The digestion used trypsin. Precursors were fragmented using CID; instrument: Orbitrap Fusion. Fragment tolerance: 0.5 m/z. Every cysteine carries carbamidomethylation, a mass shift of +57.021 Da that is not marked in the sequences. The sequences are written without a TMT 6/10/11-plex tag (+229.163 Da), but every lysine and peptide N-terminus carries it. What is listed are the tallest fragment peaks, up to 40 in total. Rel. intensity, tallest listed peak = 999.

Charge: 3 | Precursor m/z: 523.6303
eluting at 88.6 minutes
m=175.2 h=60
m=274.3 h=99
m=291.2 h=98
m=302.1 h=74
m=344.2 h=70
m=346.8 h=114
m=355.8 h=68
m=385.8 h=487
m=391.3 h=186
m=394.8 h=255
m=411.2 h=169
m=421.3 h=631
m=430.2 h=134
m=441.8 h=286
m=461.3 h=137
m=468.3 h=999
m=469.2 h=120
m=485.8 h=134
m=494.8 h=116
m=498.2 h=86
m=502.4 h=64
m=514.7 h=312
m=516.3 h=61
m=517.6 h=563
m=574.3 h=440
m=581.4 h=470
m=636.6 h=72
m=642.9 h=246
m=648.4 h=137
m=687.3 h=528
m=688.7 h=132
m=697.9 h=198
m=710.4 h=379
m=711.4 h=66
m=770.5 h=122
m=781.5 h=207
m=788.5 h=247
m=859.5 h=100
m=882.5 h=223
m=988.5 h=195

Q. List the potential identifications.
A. CALLTAELGHVR (confidence 0.99)

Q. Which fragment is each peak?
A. 175.2 [y1] | 274.3 [y2] | 411.2 [y3] | 468.3 [y4] | 581.4 [y5] | 291.2 [y5^2+] | 710.4 [y6] | 355.8 [y6^2+] | 781.5 [y7] | 391.3 [y7^2+] | 882.5 [y8] | 441.8 [y8^2+] | 498.2 [y9^2+] | 461.3 [b2] | 574.3 [b3] | 687.3 [b4] | 344.2 [b4^2+] | 788.5 [b5] | 394.8 [b5^2+] | 859.5 [b6] | 430.2 [b6^2+] | 988.5 [b7] | 494.8 [b7^2+] | 648.4 [b10^2+] | 697.9 [b11^2+] | 346.8 [y6-18^2+] | 770.5 [b5-18] | 421.3 [b6-18^2+] | 485.8 [b7-18^2+] | 517.6 [p-18^3+] | 469.2 [y4 isotope] | 711.4 [y6 isotope]

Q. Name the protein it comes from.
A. glutamate--tRNA ligase (PAPYR_6554, A0ABQ8UM84), residues 13 to 24.

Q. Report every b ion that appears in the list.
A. b2, b3, b4, b5, b6, b7, b10 and b11.